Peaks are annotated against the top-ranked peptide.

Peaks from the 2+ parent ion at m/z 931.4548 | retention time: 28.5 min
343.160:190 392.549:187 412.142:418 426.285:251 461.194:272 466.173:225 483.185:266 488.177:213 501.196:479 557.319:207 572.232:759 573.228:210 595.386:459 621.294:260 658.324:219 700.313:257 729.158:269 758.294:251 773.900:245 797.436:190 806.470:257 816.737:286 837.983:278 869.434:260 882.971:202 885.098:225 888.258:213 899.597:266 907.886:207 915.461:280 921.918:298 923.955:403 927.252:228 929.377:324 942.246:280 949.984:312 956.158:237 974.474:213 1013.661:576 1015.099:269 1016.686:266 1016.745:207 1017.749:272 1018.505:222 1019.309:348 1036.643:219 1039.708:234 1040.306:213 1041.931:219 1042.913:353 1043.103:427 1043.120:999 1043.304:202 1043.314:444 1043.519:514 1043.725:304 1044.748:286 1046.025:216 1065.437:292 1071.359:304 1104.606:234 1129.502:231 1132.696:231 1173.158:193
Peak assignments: {"b4-18": 412.142, "b5-18": 483.185, "b5": 501.196, "b6": 572.232, "y5": 595.386, "b8": 758.294, "y16^2": 773.900, "y11": 1104.606}
Proposed sequence: [Acetyl]-SEGNAAGEPSNPGGPRPLL [probable, 90%]
Mods: acetylation on the N-terminus
Formula: C78H124N24O29
Monoisotopic mass: 1860.8966 Da
Cleavages seen: 5 of 18
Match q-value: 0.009
Protein: DNA-directed RNA polymerase III subunit RPC4 (Polr3d, Q91WD1)
Location: 2-20
Species: Mus musculus
Measured neutral mass: 1860.895 Da
Order taken from the database: S1-G3, N4-A5, G7-E8, P9-G14, P15-L19

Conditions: This one is from Mus musculus. Sample details: material: kidney; extract: endogenous peptide extract. No protease was used to prepare these peptides. Acquired on timsTOF HT.